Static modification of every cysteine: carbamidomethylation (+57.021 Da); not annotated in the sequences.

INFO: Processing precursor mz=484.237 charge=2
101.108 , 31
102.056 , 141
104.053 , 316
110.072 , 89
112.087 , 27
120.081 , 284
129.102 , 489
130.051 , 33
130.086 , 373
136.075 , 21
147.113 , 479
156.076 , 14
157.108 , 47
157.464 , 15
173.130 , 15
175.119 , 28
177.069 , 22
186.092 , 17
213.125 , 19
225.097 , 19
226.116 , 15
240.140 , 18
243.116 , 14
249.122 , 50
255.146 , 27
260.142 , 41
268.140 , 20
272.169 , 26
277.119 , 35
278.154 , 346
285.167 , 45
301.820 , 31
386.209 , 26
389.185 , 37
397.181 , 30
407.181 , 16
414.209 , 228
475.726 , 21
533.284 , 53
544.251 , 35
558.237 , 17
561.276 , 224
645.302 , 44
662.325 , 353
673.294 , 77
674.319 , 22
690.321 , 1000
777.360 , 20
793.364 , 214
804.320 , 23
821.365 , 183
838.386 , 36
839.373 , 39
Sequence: RQEFEMK
Confidence in the match: 99%
Chemical formula: C41H66N12O13S; Theoretical neutral mass: 966.4593 Da; Taxon: Bos taurus; Neutral mass: 966.459 Da
Assigned peaks: 690.321 [b5], 129.102 [y1-H2O], 147.113 [y1], 130.086 [y1-NH3], 662.325 [a5], 278.154 [y2], 104.053 [immonium M], 120.081 [immonium F], 414.209 [b3], 561.276 [b4], 793.364 [y6-H2O], 821.365 [b6], 102.056 [immonium E], 673.294 [b5-NH3], 533.284 [a4], 249.122 [int(EF-CO)], 285.167 [b2], 260.142 [y2-H2O], 389.185 [y3-H2O], 544.251 [b4-NH3], 277.119 [int(EF)], 101.108 [immonium K], 397.181 [b3-NH3], 112.087 [immonium R-NH3], 386.209 [a3], 475.726 [precursor-NH3++], 268.140 [b2-NH3]

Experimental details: Sampled organism(s): Rattus norvegicus. The sample: material: primary hippocampal neurons, immunoprecipitate; time: 10 days in vitro. Protein digestion was performed with trypsin. Measurements were performed with Q Exactive HF-X as the instrument. These are deconvoluted peaks, so an ion of higher charge, the precursor included, can appear at its 1+ m/z.